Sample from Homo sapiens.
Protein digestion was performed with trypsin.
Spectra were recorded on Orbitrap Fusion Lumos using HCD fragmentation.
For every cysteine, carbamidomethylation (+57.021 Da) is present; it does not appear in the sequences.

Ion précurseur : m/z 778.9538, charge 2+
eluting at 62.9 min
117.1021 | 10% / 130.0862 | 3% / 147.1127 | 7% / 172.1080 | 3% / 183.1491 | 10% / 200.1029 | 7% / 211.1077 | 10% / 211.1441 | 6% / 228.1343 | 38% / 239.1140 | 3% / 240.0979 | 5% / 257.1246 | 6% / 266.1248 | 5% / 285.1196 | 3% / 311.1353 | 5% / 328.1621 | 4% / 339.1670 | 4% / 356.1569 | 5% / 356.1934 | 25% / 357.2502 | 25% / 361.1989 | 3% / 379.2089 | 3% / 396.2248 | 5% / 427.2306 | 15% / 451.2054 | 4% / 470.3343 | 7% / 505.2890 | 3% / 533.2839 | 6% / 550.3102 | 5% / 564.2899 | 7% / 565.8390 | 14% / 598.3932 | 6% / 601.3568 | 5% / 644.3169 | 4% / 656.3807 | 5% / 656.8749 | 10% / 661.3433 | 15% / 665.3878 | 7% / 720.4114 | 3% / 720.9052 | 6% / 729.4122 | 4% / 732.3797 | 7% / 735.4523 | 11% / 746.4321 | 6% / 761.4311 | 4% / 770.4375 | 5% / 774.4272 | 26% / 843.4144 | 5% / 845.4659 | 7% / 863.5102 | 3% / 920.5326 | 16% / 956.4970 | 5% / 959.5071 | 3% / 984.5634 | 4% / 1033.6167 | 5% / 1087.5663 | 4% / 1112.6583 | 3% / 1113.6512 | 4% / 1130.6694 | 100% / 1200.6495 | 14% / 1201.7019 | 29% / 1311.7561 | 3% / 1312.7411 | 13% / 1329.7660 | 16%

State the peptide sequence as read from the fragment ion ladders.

For precursor m/z 778.9538 and charge 2+: neutral mass 1555.893 Da.

y ladder from the C-terminus, baseline water + proton = 19.018:
y1 147.1127: +128.0949 = K
y3 357.2502: +210.1375 = a mass that would fit L/I + P
y4 470.3343: +113.0841 = L/I
y5 598.3932: +128.0589 = Q
y6 735.4523: +137.0591 = H
y7 863.5102: +128.0579 = Q
y8 920.5326: +57.0224 = G
y9 1033.6167: +113.0841 = L/I
y10 1130.6694: +97.0527 = P
y11 1201.7019: +71.0325 = A
y12 1329.7660: +128.0641 = Q
From the last y ion to the whole peptide (MH+): 227.13 = a mass that would fit A + R, or L/I + N, or Q + V

b ions in order from the N-terminus, measured from a proton (1.007):
b2 228.1343: +227.1270 = a mass that would fit A + R, or L/I + N, or Q + V
b3 356.1934: +128.0591 = Q
b4 427.2306: +71.0372 = A
b? 959.5071: +532.2765 = a gap of unknown composition
b? 1087.5663: +128.0592 = Q
b? 1200.6495: +113.0832 = L/I
The gap from the last b ion to the whole peptide (MH+, less water) is 338.24, which corresponds to a gap of unknown composition

These steps get as far as [gap 227.1270]QAPLGQHQL[gap 210.1375]K, leaving the gaps open. I and L are not distinguished.

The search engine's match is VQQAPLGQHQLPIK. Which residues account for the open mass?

The gap of 227.1270 is VQ, calculated 227.127.
The gap of 210.1375 is PI, calculated 210.137.
Whole peptide: calculated 1555.883 Da, measured 1555.893.

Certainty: 0.90
Interpreted peaks:
y(1)-NH3 130.09
y(1) 147.11
internal QA-CO 172.11
internal PL-CO 183.15
internal QA 200.10
b(2)-NH3 211.11
internal PL 211.14
b(2) 228.13
internal QQ 257.12
internal QH 266.12
internal QQA 328.16
b(3)-NH3 339.17
b(3) 356.19
y(3) 357.25
internal HQL 379.21
internal PLGQ 396.22
b(4) 427.23
internal GQHQ 451.21
y(4) 470.33
internal PLGQH 533.28
y(10)++ 565.84
y(5) 598.39
y(11)++ 601.36
y(12)-NH3++ 656.87
internal PLGQHQ 661.34
y(12)++ 665.39
y(13)-NH3++ 720.91
y(13)++ 729.41
y(6) 735.45
precursor-NH3++ 770.44
y(7) 863.51
y(8) 920.53
b(9) 959.51
y(9) 1033.62
b(10) 1087.57
y(10)-NH3 1113.65
y(10) 1130.67
b(11) 1200.65
y(11) 1201.70
y(12)-NH3 1312.74
y(12) 1329.77